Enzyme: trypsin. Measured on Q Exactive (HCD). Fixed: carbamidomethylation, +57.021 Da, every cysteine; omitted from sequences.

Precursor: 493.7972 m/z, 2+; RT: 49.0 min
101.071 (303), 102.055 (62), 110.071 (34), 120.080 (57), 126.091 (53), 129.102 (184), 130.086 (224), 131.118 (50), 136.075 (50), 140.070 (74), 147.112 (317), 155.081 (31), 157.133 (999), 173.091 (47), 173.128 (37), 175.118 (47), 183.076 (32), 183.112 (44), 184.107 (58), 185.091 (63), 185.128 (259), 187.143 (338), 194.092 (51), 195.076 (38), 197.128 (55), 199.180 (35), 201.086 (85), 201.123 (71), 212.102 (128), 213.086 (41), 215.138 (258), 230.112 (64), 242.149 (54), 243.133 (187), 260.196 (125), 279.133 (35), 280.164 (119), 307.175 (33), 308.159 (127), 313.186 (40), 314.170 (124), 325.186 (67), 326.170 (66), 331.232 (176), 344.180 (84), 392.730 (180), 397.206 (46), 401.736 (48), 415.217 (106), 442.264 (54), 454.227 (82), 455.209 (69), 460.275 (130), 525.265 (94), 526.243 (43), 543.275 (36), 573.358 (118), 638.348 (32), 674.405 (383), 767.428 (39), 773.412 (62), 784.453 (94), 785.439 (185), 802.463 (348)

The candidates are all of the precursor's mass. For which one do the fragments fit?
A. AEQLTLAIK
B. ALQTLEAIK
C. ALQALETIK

B. Totals of matched b and y ions: 5 for A, 10 for B and 7 for C.

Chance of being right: 99%
Peak identities: 157.133: a2 | 674.405: y6 | 802.463: y7 | 187.143: internal TL-CO | 147.112: y1 | 101.071: Imm-Q | 185.128: b2 | 215.138: internal TL | 130.086: y1-NH3 | 243.133: internal LE | 785.439: y7-NH3 | 129.102: y1-H2O | 392.730: y7-H2O²⁺ | 331.232: y3 | 460.275: y4 | 212.102: internal QT-H2O | 260.196: y2 | 314.170: internal LEA | 573.358: y5 | 415.217: internal TLEA | 784.453: y7-H2O | 201.086: internal EA | 344.180: internal TLE | 326.170: internal TLE-H2O | 230.112: internal QT | 102.055: Imm-E | 197.128: internal TL-H2O | 442.264: y4-H2O | 242.149: internal LQ | 401.736: y7²⁺ | 173.091: internal EA-CO | 397.206: b4-NH3 | 313.186: b3 | 183.076: internal EA-H2O | 638.348: b6-H2O